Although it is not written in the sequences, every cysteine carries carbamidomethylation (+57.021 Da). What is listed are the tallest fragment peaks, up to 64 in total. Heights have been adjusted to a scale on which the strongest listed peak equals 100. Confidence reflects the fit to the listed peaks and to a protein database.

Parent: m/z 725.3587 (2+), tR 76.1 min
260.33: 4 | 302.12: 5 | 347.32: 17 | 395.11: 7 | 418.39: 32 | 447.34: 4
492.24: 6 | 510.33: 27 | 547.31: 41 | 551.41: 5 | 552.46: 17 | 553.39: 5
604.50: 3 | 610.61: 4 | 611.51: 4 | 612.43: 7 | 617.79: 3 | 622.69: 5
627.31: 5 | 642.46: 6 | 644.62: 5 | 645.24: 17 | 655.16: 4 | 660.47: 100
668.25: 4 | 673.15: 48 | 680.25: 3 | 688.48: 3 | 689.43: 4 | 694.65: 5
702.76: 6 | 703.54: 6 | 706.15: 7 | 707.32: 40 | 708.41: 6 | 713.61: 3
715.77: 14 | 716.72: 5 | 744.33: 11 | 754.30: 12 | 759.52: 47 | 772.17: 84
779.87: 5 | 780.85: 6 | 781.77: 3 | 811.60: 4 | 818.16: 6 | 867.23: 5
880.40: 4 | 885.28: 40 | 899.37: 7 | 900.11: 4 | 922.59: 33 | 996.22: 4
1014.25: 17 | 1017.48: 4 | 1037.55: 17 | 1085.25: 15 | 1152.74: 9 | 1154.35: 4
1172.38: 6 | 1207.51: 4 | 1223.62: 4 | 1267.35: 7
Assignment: EPADDYVLEASIK - very strong
PTMs: none
Theoretical neutral mass: 1448.7035 Da
Error: -0.4 ppm
Explained intensity: 41%
Bond coverage: 10 of 12
Organism: Saccharomyces cerevisiae
Neutral mass: 1448.703 Da
Residues the ladder does not order: E1-P2, I12-K13
What each peak is: y6 660.47, y7 759.52, y5 547.31, y8 922.59, y4 418.39, b5-H2O or y9-H2O²⁺ 510.33, y9 1037.55, y3 347.32, y10 1152.74, y11²⁺ 612.43, y6-H2O 642.46, y2 260.33, y11 1223.62

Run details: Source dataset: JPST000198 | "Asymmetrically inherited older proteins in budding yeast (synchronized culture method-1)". The sample was sourced from Saccharomyces cerevisiae. Conditions of this sample: material: mother cells; treatment: alpha-factor synchronization; time: one cell cycle after G1 release; fraction: fraction 1. The proteins had been digested by trypsin. MS/MS acquired on LTQ Orbitrap. Fragment m/z values are accurate only to about 0.5.